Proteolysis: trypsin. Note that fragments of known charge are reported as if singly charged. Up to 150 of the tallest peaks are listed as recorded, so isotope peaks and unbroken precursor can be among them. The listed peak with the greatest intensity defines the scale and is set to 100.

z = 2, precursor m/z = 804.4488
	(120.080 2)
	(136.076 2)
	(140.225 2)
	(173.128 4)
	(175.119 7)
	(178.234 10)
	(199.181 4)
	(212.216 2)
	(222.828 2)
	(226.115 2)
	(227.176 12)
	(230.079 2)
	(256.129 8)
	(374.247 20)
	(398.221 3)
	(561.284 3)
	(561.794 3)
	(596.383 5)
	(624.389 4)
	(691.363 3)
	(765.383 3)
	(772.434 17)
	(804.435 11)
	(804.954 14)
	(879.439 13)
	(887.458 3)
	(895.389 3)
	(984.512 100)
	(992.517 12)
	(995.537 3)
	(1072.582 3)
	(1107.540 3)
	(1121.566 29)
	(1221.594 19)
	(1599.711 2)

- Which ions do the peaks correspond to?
  175.12 → y1
772.43 → y8
887.46 → y9
984.51 → y10
1121.57 → y11
561.28 → y11++
691.36 → y13++
227.18 → b2
374.25 → b3
624.39 → b5
199.18 → a2
398.22 → internal-FLH
120.08 → imm(F)

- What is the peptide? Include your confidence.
  1) IIFLHPDLGIGGAER, probability 0.99